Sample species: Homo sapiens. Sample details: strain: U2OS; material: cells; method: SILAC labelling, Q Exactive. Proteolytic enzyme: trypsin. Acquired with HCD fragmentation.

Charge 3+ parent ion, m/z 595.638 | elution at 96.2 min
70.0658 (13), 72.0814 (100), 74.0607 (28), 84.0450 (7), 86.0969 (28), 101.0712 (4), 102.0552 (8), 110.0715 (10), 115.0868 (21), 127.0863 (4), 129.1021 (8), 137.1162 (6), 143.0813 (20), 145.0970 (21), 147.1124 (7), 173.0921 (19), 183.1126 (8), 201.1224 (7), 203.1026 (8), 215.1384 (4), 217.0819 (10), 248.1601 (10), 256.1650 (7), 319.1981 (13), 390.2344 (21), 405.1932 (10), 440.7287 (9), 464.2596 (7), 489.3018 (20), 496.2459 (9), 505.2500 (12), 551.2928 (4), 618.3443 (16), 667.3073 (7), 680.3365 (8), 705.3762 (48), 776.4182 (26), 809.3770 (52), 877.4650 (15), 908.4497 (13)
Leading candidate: AALAHSEEVTASQ(deam)VAATK
Match confidence: 99%
Formula: C75H125N21O29
Explained intensity: 91%
Backbone bonds with an ion: 15 of 17
Protein match: Plectin (PLEC, Q15149)
Protein positions: 2744-2761
Fragment ions: imm V 72.08 | y1++ 74.06 | imm E-H2O 84.05 | imm L/I 86.10 | imm E 102.06 | imm H 110.07 | a2 115.09 | y1-H2O 129.10 | b2 143.08 | internal-TA-CO 145.10 | y1 147.11 | internal-TA 173.09 | internal-VT-H2O 183.11 | internal-VT 201.12 | internal-SE 217.08 | y2 248.16 | b3 256.17 | y3 319.20 | y4 390.23 | b8++ 405.19 | b5 464.26 | y5 489.30 | b10-H2O++ 496.25 | b10++ 505.25 | b6 551.29 | y6 618.34 | b7 680.34 | y7 705.38 | y8 776.42 | b8 809.38 | y9 877.47 | b9 908.45